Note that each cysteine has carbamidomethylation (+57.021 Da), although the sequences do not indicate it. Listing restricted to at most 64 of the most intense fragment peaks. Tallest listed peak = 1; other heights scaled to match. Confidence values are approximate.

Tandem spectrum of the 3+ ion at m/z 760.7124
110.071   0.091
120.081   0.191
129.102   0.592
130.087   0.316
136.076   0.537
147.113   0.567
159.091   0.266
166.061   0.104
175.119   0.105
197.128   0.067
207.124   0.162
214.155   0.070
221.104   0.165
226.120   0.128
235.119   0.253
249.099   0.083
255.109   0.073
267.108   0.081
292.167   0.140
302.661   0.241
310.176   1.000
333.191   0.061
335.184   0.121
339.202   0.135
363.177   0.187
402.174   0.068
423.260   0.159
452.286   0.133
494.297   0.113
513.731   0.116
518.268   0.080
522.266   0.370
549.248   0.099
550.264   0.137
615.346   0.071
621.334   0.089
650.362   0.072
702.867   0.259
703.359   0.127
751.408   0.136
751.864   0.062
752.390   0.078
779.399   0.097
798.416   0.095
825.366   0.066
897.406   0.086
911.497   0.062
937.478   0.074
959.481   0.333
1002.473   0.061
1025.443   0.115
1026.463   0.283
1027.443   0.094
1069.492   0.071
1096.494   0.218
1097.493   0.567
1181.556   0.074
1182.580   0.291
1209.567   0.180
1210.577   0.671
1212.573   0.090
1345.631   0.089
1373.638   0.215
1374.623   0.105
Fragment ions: none
Ranked matches: no peptide assigned

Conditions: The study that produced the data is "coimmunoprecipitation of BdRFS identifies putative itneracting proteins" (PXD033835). Sampled organism(s): Brachypodium distachyon. Sample details: material: leaf; health: healthy; extract: co-immunoprecipitation eluate, in-gel trypsin digest. The proteins were cleaved with trypsin. The peptide ions were fragmented by HCD; the mass spectrometer was Q Exactive HF.